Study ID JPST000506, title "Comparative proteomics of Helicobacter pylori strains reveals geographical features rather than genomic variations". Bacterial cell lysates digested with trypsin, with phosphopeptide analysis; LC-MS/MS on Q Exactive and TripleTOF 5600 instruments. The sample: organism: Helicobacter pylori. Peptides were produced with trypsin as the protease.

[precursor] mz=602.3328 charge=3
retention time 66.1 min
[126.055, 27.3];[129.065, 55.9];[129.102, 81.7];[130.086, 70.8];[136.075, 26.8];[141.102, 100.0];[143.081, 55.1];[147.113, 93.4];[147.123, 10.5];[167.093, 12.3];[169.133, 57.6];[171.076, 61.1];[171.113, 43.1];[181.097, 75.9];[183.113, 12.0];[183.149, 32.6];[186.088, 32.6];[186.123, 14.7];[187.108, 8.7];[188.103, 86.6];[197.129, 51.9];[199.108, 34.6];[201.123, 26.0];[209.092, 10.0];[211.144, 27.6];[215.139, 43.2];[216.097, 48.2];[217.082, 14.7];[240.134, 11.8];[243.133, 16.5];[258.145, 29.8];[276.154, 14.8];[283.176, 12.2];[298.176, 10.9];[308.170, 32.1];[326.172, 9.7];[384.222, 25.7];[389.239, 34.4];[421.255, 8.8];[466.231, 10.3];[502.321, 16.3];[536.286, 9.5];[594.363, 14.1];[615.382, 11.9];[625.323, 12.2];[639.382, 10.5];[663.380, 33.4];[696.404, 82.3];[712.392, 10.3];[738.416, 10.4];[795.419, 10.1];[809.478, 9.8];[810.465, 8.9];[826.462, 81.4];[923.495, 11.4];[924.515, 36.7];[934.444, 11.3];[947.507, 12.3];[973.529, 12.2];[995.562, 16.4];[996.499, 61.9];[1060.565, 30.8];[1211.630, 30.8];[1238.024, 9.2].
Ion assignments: 147.113 = y1 +K | 276.154 = y2 +E | 389.239 = y3 +L | 502.321 = y4 +I | 639.382 = y5 +H | 696.404 = y6 +G | 924.515 = y8 +DI | 1211.630 = y11 +SEA | 186.123 = b1 +[+57.0215]-K | 283.176 = b2 +P | 384.222 = b3 +T | 594.363 = b5 +PL | 996.499 = b9 | 129.102 = y1-H2O | 130.086 = y1-NH3 | 258.145 = y2-H2O | 663.380 = b6-H2O | 298.176 = internal-PLS | 308.170 = internal-IGH | 421.255 = internal-IGHI | 625.323 = internal-PTPLSE
Suggested sequence: [+57.0215]-KPTPLSEADIGHILEK [70%]; or K[+57.0215]PTPLSEADIGHILEK [20%]
Protein match: Transcription termination/antitermination protein NusG (nusG, P55976) | Species: Helicobacter pylori | Observed mass: 1803.977 Da